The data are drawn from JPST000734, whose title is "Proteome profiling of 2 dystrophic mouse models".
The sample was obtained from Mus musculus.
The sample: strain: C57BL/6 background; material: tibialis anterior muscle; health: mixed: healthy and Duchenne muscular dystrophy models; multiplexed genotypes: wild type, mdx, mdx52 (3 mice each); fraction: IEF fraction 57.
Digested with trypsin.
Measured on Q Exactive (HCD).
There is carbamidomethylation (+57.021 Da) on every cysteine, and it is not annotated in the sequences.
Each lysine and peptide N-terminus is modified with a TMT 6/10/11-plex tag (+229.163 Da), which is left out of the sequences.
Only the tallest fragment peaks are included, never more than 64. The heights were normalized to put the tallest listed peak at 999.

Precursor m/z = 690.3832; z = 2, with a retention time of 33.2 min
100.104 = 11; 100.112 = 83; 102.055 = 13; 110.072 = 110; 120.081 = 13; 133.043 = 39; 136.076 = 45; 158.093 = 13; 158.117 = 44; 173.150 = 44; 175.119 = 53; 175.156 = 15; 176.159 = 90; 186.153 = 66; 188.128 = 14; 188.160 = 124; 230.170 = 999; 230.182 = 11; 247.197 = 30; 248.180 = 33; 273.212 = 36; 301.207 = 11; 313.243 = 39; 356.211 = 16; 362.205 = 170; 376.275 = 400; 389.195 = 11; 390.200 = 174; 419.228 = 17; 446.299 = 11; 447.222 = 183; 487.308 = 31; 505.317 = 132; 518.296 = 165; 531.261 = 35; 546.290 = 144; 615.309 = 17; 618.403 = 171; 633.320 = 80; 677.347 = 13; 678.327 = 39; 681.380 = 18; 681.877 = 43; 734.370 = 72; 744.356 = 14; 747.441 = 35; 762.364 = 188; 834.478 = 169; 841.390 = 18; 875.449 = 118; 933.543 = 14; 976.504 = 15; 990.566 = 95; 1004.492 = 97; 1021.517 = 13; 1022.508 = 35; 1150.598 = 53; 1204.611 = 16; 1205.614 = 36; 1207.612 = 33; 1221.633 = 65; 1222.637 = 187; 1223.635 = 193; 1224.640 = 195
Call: CGVSELEK 99%
Chemical formula: C53[13C]8H104N12[15N]2O19S
Monoisotopic mass: 1378.7532 Da
Precursor error: -1.0 ppm
Matched intensity: 65%
Backbone bonds with an ion: 7 of 7
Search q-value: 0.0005
Protein: Phosphatidylinositol 4-kinase alpha (Pi4ka, E9Q3L2)
Location: 1815-1822
Marked peaks:
- immonium E, 102.055
- immonium C(cam), 133.043
- cleaved tag, 230.170
- a1, 362.205
- y1, 376.275
- b1, 390.200
- a2, 419.228
- b2, 447.222
- y2-H2O, 487.308
- y2, 505.317
- a3, 518.296
- b3, 546.290
- b4-H2O, 615.309
- y3, 618.403
- b4, 633.320
- p-H2O++, 681.380
- a5, 734.370
- b5-H2O, 744.356
- y4, 747.441
- b5, 762.364
- y5, 834.478
- b6, 875.449
- y6, 933.543
- y7, 990.566
- b7, 1004.492